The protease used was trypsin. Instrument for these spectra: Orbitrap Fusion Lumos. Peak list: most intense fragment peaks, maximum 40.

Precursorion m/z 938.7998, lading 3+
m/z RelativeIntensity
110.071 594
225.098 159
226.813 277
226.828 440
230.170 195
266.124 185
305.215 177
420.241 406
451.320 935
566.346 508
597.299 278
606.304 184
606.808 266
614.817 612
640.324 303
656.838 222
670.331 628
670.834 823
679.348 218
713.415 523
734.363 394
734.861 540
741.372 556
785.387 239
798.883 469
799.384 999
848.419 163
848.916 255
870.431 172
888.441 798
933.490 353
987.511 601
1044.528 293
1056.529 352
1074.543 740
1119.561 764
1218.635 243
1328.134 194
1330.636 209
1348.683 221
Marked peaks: imm H 110.071; int SH 225.098; int HQ 266.124; intact tag 305.215; b1 420.241; y1 451.320; y2 566.346; b8-H2O++ 597.299; b8++ 606.304; b8++ 13C 606.808; b3 640.324; b9++ 670.331; b9++ 13C 670.834; y3 713.415; b10++ 734.363; b10++ 13C 734.861; b4 741.372; b11++ 798.883; b12++ 848.419; b12++ 13C 848.916; b5-H2O 870.431; b5 888.441; y5 933.490; b6 987.511; y6-H2O 1044.528; b7-H2O 1056.529; b7 1074.543; y7 1119.561; y8 1218.635; y9-NH3 1330.636
Sequence: (tmtpro)-DGYTFVSHQQEVGT(fo)GYFDK(tmtpro)
Confidence: good
Elemental formula: C115[13C]14H186N26[15N]4O40 | Theoretical neutral mass: 2813.3794 Da | Explained intensity: 78% | Precursor neutral mass: 2813.378 Da | Order taken from the database: G2-Y3, G13-T14, G15-Y16